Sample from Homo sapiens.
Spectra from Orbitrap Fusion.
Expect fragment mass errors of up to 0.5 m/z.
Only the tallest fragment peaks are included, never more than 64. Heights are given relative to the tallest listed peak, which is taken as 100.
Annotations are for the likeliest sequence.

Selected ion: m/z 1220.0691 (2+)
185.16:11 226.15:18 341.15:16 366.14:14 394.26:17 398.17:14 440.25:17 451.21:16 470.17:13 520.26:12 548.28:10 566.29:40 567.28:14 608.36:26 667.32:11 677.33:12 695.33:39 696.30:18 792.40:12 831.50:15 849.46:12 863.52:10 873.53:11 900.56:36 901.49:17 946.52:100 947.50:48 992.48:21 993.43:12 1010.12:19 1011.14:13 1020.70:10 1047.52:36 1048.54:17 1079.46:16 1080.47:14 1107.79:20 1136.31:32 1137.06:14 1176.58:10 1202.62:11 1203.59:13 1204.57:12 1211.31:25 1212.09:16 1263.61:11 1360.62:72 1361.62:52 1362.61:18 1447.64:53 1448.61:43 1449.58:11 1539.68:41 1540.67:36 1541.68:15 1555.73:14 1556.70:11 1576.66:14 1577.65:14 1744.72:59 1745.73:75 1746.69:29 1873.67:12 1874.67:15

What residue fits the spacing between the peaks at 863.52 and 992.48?
Gap: 128.96 | Match: glutamate (E) | Residue mass: 129.04

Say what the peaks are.
946.52: y10 | 1360.62: y14 | 1744.72: b19 or y18 | 1447.64: y15 | 1361.62: y14 13C | 947.50: y10 13C | 1448.61: y15 13C | 566.29: b7 | 695.33: y7 or b8 | 1047.52: y11 | 1136.31: y24(2+) | 608.36: y6 | 1211.31: prec-18(2+) | 992.48: b11 | 1107.79: y23(2+) | 226.15: b3 | 440.25: y4 | 394.26: b5 | 1048.54: y11 13C | 1079.46: b12 | 451.21: b6 | 831.50: y9-18 | 366.14: a5 or y3-17 | 1576.66: y16 | 1577.65: y16 13C | 567.28: b7 13C | 1080.47: b12 13C | 792.40: y8 or b9 | 849.46: y9 | 993.43: b11 13C | 677.33: b8-18 or y7-18 | 185.16: y1 | 667.32: a8 | 1263.61: y13 | 863.52: b10 | 1176.58: y12 | 548.28: b7-18

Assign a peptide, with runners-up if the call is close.
PAGPAGDEPAESPSETPGPSPAGPTR(+10)
Confidence: 99%

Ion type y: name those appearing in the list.
y1, y4, y6, y9, y10, y11, y12, y13, y14, y15, y16, y23 and y24.

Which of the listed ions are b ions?
b3, b5, b6, b7, b10, b11 and b12.